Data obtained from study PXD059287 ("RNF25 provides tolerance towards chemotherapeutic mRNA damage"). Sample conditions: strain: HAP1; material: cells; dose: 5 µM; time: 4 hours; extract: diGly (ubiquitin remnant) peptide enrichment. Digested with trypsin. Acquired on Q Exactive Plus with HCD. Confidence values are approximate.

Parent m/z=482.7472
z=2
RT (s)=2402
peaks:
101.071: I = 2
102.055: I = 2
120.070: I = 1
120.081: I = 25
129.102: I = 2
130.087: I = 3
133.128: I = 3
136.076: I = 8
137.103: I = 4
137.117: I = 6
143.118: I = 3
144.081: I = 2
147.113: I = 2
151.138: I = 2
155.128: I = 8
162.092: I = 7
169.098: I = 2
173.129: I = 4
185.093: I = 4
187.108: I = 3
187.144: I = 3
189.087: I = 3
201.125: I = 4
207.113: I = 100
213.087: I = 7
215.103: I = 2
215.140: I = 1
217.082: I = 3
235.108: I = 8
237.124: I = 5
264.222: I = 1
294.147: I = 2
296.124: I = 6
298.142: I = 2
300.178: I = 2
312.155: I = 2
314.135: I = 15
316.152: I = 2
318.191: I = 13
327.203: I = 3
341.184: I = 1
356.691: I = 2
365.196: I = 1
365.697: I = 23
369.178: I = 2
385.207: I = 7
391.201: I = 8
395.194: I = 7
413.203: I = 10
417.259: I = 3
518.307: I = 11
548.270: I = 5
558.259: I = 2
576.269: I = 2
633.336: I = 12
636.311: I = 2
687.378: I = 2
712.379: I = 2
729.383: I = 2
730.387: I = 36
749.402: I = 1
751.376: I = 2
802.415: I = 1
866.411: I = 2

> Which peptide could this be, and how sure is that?
SFPDTVYK(+8.01)
Posterior probability: 99%

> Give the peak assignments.
Imm-F at 120.08 | Imm-Y at 136.08 | y1-H2O at 137.12 | y1 at 155.13 | TV-CO internal at 173.13 | PD-CO internal at 185.09 | DT-CO internal at 189.09 | TV internal at 201.13 | a2 at 207.11 | PD internal at 213.09 | DT internal at 217.08 | b2 at 235.11 | PDT-H2O internal at 296.12 | DTV-H2O internal at 298.14 | y2-H2O at 300.18 | PDT internal at 314.14 | DTV internal at 316.15 | y2 at 318.19 | y6-H2O^2 at 356.69 | y6^2 at 365.70 | PDTV internal at 413.20 | y3 at 417.26 | y4 at 518.31 | PDTVY internal at 576.27 | y5 at 633.34 | y6-H2O at 712.38 | y6 at 730.39

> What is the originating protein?
Dihydropyrimidinase-related protein 5 (DPYSL5, Q9BPU6), residues 466 to 473.

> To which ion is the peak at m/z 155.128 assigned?
It is y1 at m/z 155.128: the last residue (K), charge 1+.

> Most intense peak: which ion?
m/z: 207.113 | Ion: a2 | Description: the first 2 residues (SF), charge 1+, minus CO

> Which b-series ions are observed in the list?
b2.